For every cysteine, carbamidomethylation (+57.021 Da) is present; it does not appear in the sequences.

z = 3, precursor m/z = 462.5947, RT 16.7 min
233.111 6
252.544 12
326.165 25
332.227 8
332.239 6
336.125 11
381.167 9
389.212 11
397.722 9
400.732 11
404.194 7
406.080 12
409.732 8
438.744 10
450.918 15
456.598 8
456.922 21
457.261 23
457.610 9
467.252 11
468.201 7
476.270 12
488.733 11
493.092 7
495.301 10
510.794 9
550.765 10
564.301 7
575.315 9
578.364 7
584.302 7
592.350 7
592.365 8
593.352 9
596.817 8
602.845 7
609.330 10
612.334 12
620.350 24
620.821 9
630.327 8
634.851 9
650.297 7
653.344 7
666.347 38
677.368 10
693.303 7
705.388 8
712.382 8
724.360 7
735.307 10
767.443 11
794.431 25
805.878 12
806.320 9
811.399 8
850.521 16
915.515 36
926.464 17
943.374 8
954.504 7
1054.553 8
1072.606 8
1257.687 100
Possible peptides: {"KWRPPEPYKGK": "90%"}
Modifications: none
Calculated mass: 1384.7616 Da
Precursor error: +0.5 ppm
Explained intensity: 39%
Cleavages seen: 7 of 10
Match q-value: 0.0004
Observed mass: 1384.762 Da
Order not shown by the fragments: W2-R3, P5-E6, K9-G10
Matched peaks:
- y3, 332.23
- y4, 495.30
- y5, 592.35
- y7++, 409.73
- y8, 915.52
- y10, 1257.69
- b6, 794.43
- b6++, 397.72
- b8, 1054.55
- b10++, 620.35
- y5-NH3, 575.32
- y10-NH3++, 620.82
- b6-NH3++, 389.21
- precursor-H2O+++, 456.60
- precursor-NH3+++, 456.92
- precursor-NH3+++ isotope, 457.26

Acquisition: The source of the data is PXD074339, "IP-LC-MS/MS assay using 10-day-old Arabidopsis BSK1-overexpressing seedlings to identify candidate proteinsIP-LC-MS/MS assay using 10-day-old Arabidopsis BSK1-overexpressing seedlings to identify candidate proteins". This sample is of Arabidopsis thaliana origin. Experimental condition: material: seedlings; time: 10 days; extract: anti-GFP immunoprecipitation. Protease: trypsin. Acquired on timsTOF Pro with CID.